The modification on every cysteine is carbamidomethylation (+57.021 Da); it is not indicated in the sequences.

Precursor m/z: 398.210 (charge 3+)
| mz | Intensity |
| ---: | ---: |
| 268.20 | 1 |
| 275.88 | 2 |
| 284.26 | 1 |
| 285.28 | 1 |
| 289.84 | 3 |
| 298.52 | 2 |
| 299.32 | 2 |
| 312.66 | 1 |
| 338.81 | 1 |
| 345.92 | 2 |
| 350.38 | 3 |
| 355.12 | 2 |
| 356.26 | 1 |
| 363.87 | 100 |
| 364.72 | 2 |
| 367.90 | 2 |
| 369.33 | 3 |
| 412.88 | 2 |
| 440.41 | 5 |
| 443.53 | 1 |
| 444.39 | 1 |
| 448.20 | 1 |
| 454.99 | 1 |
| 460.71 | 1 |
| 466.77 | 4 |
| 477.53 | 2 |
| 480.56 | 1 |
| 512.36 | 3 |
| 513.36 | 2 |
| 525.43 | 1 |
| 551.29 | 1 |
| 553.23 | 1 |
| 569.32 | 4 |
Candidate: AAHLCAEAALR(+10.01)
Est. probability: 0.75
Runners-up: anything else, 0.25
Peak annotations:
  369.33 y3
  440.41 y4
  569.32 y5
  412.88 b8^2

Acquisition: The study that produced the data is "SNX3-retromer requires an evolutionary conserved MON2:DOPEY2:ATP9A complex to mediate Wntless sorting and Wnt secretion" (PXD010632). Organism of origin: Homo sapiens. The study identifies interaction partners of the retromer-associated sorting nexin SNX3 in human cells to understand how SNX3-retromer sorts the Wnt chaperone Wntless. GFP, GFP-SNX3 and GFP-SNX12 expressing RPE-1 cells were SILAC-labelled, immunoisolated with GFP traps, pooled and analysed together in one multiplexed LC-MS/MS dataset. Experimental condition: strain: RPE-1; material: cell lysate; extract: GFP nanotrap immunoprecipitation; silac channels: GFP (light), GFP-SNX3 (medium), GFP-SNX12 (heavy). Digestion enzyme: trypsin. Peptides were fragmented with CID and the spectra were recorded on LTQ Orbitrap Velos. Expect fragment mass errors of up to 0.5 m/z.